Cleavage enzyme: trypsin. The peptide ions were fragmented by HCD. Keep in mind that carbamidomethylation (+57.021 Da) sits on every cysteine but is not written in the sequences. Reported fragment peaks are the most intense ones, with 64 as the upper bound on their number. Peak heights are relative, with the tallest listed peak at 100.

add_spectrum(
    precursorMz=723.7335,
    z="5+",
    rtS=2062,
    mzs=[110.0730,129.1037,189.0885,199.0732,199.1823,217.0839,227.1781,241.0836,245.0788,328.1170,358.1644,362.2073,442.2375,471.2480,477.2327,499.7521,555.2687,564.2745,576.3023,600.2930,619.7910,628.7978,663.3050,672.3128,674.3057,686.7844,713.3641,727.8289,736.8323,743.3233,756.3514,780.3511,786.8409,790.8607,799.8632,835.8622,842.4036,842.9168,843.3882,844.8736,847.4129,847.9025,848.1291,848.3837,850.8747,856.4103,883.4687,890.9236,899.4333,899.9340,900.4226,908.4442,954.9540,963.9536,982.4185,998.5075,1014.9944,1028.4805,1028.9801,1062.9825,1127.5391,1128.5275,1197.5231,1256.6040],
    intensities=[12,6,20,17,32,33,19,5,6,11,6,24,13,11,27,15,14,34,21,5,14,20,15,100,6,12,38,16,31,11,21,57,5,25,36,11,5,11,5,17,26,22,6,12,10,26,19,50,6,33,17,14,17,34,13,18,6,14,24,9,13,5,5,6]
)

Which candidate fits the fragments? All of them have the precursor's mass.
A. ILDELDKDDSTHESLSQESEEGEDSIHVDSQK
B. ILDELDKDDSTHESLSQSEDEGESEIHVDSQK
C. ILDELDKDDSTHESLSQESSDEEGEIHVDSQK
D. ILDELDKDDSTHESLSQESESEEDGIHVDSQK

The answer is D. Looking at matched b and y ions, we get 17 for A, 14 for B, 16 for C and 24 for D.

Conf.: 0.99
Fragment assignments: 110.07 = immonium H, 129.10 = y1-H2O, 189.09 = int(ST), 199.07 = int(ES-H2O), 199.18 = a2, 217.08 = int(ES), 227.18 = b2, 245.08 = int(DE), 358.16 = int(LDE), 362.21 = y3, 442.24 = y8++, 471.25 = b4, 477.23 = y4, 499.75 = y9++, 555.27 = y10-H2O++, 564.27 = y10++, 576.30 = y5, 600.29 = b16+++, 619.79 = y11-H2O++, 628.80 = y11++, 663.31 = y12-H2O++, 672.31 = y12++, 713.36 = y6, 727.83 = y13-H2O++, 736.83 = y13++, 756.35 = b13++, 780.35 = y14++, 790.86 = b14-H2O++, 799.86 = b14++, 835.86 = y15-H2O++, 844.87 = y15++, 847.41 = b15-H2O++, 847.90 = b15-NH3++, 856.41 = b15++, 883.47 = y8, 890.92 = b16-H2O++, 899.93 = b16++, 954.95 = b17-H2O++, 963.95 = b17++, 998.51 = y9, 1028.48 = b18++, 1028.98 = b18++ isotope, 1062.98 = b19-H2O++, 1127.54 = y10